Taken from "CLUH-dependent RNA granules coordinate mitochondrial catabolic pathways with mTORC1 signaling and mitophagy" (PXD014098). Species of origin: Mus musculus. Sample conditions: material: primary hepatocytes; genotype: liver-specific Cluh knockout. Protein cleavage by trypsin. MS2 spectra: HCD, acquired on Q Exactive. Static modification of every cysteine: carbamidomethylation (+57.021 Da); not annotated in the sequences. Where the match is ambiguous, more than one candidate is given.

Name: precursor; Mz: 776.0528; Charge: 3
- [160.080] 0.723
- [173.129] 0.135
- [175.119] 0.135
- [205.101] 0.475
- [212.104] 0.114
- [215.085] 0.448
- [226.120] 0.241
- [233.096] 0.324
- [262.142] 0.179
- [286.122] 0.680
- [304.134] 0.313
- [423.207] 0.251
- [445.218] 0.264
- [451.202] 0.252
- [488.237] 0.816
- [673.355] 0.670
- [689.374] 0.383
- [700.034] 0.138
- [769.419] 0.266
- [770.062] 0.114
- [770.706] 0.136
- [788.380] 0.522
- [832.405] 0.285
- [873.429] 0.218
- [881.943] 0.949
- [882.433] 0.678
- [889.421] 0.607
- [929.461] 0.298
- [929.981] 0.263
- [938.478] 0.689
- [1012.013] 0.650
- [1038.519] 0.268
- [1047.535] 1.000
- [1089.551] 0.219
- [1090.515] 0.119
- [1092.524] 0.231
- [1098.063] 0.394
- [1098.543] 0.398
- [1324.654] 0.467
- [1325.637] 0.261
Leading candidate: MTAFIVERDFGGITN[Deamidated]GKPEDK (confidence 99%)
PTMs: deamidation on N15
Calculated monoisotopic mass: 2325.1311 Da
Precursor error: +2.4 ppm
Bond coverage: 13 of 20
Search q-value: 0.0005
From protein: Complex I assembly factor ACAD9, mitochondrial (Acad9, Q8JZN5)
Residues: 246-266
Species: Mus musculus
Residues the ladder does not order: E7-G12, G16-K17, P18-E19
Marked peaks:
205.10	a2
215.09	b2-H2O
233.10	b2
262.14	y2
286.12	b3-H2O
304.13	b3
423.21	a4
445.22	y8^2+
451.20	b4
488.24	y4
673.36	y6
788.38	y7
832.41	y15^2+
873.43	y16-NH3^2+
881.94	y16^2+
889.42	y8
938.48	y17^2+
1012.01	y18^2+
1038.52	y19-H2O^2+
1047.54	y19^2+
1089.55	y20-NH3^2+
1090.52	b20^2+
1098.06	y20^2+
1098.54	y11-H2O
1324.65	b12